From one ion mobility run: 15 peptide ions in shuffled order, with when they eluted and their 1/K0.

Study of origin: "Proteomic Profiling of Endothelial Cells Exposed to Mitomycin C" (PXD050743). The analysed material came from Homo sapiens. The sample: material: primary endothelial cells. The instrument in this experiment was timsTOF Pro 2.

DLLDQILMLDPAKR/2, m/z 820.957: 61.4 min, 1/K0 1.156
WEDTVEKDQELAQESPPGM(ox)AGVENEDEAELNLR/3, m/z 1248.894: 35.5 min, 1/K0 1.116
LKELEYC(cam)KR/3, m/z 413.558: 9.2 min, 1/K0 0.724
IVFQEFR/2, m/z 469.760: 30.0 min, 1/K0 0.810
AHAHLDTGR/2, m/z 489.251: 5.4 min, 1/K0 0.832
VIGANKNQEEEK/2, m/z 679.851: 6.0 min, 1/K0 0.982
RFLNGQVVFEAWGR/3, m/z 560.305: 45.5 min, 1/K0 0.804
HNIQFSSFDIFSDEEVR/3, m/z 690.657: 51.4 min, 1/K0 0.955
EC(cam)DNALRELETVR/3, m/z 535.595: 29.1 min, 1/K0 0.843
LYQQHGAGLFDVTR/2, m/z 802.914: 27.8 min, 1/K0 1.077
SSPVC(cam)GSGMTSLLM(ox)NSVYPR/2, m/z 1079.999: 46.3 min, 1/K0 1.213
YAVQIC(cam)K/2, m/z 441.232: 14.9 min, 1/K0 0.772
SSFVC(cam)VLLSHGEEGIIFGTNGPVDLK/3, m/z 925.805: 60.4 min, 1/K0 1.161
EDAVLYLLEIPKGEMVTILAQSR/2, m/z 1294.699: 62.3 min, 1/K0 1.396
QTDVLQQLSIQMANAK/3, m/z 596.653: 49.6 min, 1/K0 0.876